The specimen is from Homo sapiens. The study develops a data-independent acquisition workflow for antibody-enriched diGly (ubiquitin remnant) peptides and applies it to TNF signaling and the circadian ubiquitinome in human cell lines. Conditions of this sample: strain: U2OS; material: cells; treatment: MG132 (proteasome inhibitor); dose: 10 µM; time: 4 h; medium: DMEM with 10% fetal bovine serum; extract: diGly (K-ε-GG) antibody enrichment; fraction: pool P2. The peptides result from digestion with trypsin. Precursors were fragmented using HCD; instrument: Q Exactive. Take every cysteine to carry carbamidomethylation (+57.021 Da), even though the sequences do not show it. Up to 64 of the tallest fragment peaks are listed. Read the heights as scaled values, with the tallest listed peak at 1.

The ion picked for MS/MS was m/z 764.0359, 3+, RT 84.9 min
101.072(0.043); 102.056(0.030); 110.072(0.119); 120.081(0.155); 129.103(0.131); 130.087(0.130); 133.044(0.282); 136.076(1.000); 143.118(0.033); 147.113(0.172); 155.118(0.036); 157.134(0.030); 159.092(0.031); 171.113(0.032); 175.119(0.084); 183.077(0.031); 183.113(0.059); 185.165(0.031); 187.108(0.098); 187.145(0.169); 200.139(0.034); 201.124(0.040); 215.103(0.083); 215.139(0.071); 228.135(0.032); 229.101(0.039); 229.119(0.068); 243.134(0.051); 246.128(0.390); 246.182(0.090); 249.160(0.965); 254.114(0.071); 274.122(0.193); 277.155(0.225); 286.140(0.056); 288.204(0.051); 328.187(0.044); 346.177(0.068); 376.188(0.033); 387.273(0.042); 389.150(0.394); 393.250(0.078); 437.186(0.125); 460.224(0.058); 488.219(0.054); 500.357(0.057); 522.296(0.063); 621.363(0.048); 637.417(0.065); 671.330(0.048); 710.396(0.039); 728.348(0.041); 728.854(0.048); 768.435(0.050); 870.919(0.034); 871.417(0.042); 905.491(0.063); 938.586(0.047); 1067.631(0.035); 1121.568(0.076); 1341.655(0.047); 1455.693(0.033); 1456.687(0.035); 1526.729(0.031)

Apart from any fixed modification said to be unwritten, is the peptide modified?
None.

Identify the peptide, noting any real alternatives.
YICLDVANGYSEHFVEFVK (99%)

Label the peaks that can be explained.
147.11 y1, 246.18 y2, 393.25 y3, 522.30 y4, 621.36 y5, 768.44 y6, 905.49 y7, 1121.57 y9, 1341.66 y11, 671.33 y11^2, 1455.69 y12, 728.35 y12^2, 1526.73 y13, 870.92 y15^2, 277.16 b2, 437.19 b3, 129.10 y1-H2O, 130.09 y1-NH3, 249.16 a2, 143.12 int(VA-CO), 171.11 int(VA), 187.11 int(DV-CO), 201.12 int(LD-CO), 215.10 int(DV), 229.12 int(LD), 246.13 int(IC-CO), 274.12 int(IC), 286.14 int(DVA), 328.19 int(LDV), 376.19 int(FVE), 389.15 int(CLD), 488.22 int(CLDV), 102.06 imm. E, 110.07 imm. H, 120.08 imm. F, 133.04 imm. C(cam), 136.08 imm. Y, 728.85 y12^2+i, 871.42 y15^2+i, 1456.69 y12+i